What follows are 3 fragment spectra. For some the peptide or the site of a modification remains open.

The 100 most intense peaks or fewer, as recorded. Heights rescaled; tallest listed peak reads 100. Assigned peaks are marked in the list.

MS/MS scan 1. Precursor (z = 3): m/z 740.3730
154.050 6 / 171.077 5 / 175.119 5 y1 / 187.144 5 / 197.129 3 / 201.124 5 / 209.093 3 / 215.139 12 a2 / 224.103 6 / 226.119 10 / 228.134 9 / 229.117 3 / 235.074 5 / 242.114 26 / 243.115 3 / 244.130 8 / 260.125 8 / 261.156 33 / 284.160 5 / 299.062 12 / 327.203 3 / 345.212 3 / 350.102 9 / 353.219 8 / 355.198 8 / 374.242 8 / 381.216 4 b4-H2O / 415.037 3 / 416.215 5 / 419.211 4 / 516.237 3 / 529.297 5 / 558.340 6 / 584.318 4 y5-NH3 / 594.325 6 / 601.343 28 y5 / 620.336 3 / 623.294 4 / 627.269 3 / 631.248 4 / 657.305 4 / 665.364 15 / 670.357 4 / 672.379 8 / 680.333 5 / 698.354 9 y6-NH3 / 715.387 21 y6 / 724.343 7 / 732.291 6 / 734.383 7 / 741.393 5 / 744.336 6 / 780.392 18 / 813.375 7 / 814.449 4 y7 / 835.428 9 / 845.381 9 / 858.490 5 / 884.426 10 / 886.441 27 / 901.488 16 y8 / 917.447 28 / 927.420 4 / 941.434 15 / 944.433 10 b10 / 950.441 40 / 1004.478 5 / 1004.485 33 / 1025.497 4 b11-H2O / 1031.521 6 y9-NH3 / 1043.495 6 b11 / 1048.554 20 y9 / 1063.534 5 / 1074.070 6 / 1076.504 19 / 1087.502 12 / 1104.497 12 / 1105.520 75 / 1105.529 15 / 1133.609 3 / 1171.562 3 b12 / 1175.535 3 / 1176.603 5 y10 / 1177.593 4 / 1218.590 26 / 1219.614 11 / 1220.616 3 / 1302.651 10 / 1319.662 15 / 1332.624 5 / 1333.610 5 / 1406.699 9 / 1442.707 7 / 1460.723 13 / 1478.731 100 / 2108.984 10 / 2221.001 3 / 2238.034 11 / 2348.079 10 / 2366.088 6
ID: EIGVETGGSNVQFSVNPK[Carbamyl]TGR
Confidence in the match: 40%

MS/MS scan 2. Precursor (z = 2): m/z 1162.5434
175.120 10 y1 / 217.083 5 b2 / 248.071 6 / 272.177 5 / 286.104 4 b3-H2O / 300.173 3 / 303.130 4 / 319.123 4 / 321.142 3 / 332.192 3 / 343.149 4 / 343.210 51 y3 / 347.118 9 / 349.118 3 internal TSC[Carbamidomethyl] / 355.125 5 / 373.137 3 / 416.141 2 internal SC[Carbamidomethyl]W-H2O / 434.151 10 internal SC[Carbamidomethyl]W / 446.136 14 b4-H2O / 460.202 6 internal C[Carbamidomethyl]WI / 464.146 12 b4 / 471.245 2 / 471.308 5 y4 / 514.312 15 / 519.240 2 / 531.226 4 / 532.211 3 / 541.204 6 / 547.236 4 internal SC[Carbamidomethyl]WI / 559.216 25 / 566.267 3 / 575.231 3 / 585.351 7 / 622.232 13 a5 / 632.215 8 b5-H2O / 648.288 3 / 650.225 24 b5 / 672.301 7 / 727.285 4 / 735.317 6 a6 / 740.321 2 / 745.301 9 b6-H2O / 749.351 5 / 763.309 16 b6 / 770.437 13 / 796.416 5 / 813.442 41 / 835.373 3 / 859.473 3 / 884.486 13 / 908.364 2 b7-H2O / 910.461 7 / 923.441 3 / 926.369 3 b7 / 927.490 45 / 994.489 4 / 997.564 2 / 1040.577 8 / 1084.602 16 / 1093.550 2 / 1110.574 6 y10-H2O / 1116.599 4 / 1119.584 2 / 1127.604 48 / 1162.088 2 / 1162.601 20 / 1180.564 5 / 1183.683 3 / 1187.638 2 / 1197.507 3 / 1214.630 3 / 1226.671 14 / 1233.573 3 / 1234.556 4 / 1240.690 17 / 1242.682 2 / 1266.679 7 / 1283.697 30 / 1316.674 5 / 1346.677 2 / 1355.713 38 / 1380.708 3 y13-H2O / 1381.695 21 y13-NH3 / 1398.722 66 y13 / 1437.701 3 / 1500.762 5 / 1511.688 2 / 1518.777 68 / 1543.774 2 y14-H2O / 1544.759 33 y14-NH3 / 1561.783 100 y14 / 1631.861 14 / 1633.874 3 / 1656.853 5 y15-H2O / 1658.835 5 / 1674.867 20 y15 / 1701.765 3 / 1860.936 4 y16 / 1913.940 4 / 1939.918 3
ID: DTSC[Carbamidomethyl]WIYNGVS[Formyl]INPM[Oxidation]AKPAR
Confidence in the match: 15%
Other contenders: DTSC[Carbamidomethyl]WIYNGVSINPM[Oxidation]AK[Formyl]PAR (prob. 10%)
These differ only in where the modification sits.

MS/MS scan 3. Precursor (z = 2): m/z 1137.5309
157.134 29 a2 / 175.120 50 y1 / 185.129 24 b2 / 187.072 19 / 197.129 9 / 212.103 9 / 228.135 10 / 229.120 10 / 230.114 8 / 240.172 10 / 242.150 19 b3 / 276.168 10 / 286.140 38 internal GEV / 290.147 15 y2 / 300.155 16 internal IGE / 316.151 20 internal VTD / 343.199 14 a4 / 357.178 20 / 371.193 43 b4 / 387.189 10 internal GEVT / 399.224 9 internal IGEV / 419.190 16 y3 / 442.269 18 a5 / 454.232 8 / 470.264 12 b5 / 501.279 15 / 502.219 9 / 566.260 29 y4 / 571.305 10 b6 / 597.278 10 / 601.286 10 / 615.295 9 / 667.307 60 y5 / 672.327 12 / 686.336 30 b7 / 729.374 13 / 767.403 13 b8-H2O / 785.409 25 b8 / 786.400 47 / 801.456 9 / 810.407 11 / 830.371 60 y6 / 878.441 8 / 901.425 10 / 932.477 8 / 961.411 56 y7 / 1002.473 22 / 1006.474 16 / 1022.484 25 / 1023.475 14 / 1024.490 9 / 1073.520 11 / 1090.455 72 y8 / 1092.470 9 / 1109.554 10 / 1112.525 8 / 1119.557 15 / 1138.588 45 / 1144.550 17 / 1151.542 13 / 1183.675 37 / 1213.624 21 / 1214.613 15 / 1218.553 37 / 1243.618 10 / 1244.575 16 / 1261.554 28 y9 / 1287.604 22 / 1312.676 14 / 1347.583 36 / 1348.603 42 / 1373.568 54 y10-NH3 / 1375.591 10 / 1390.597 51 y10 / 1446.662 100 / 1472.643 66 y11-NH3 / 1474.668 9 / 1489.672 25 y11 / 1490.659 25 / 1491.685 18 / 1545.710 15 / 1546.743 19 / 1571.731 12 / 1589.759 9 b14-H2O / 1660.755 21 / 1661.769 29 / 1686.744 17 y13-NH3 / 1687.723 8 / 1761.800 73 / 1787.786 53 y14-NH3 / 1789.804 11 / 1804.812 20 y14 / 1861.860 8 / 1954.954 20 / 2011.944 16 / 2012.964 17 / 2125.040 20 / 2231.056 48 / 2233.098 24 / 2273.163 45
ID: AIGEVTDVVEK[Carbamyl]EMYTFEDR
Confidence in the match: 90%
Explained intensity: 44% | Protein: Histidine--tRNA ligase (hisS, A0AB37VKT9)

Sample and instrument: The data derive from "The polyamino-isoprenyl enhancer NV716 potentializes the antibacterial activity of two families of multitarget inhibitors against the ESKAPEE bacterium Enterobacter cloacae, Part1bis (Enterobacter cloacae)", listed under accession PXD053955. The sample was obtained from Enterobacter cloacae. Cleaved with trypsin. Data were collected on Q Exactive Plus. Processing: isotope clusters collapsed and converted to charge 1; other peaks left as measured.